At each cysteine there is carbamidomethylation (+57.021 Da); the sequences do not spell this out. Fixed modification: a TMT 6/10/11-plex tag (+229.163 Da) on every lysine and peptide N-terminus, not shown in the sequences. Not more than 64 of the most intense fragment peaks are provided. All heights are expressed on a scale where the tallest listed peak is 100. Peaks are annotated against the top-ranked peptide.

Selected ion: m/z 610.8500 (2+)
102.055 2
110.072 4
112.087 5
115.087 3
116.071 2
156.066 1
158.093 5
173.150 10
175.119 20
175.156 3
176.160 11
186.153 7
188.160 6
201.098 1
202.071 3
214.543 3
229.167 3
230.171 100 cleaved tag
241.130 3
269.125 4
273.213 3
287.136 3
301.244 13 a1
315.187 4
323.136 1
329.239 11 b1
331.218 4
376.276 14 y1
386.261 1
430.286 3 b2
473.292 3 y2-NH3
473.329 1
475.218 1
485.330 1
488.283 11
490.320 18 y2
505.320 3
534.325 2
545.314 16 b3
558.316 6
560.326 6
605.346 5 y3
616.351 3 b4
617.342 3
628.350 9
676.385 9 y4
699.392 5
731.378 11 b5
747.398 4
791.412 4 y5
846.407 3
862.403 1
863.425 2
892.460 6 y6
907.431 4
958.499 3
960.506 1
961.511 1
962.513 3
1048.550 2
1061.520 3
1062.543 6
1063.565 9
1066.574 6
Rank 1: VTDADNK
Match confidence: 0.99
Modifications: only the fixed ones | Molecular formula: C46[13C]8H91N11[15N]2O18 | Calculated monoisotopic mass: 1219.6814 Da | Bonds covered: 6 of 6 | Order taken from the database: none

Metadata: The sample under study is from Mus musculus. Recorded for this sample: material: skeletal muscle. The digest was prepared with trypsin. What were the spectra measured on? Q Exactive HF.